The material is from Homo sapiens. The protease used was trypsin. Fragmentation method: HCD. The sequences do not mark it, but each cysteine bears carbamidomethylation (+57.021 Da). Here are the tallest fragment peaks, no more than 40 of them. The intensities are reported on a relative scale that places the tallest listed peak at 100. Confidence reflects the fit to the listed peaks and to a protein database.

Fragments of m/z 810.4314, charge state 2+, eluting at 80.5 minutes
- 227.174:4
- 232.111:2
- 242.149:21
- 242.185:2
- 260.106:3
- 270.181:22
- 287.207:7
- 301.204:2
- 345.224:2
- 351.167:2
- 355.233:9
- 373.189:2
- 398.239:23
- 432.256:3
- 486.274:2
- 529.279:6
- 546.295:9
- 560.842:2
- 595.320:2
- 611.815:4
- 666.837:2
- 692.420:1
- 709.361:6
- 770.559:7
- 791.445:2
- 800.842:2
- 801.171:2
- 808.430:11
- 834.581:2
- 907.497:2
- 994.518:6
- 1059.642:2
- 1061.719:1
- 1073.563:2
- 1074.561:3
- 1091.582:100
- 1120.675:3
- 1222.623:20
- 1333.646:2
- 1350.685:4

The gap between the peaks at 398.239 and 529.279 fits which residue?
Gap: 131.040 | Match: methionine (M) | Residue mass: 131.040

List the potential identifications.
(+43.01)-LLQMPSVVNYSGLR - very high

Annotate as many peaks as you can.
y10	1091.58
b3	398.24
b2	270.18
LQ internal	242.15
y11	1222.62
y7	808.43
y10^2+	546.30
y6	709.36
b4	529.28
y12	1350.69
y11^2+	611.82
QM internal	260.11
y4	432.26
y10-17	1074.56
y12-18^2+	666.84
LQM internal	373.19
QM-28 internal	232.11
y5	595.32
y8	907.50
y12-17	1333.65
a2	242.19
y3	345.22
y10-18	1073.56

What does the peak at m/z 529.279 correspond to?
m/z 529.279 = b4; the first 4 residues (LLQM), charge 1+.

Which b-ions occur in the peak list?
b2, b3 and b4.

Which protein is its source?
Inverted formin-2 (INF2, Q27J81), residues 41 to 54.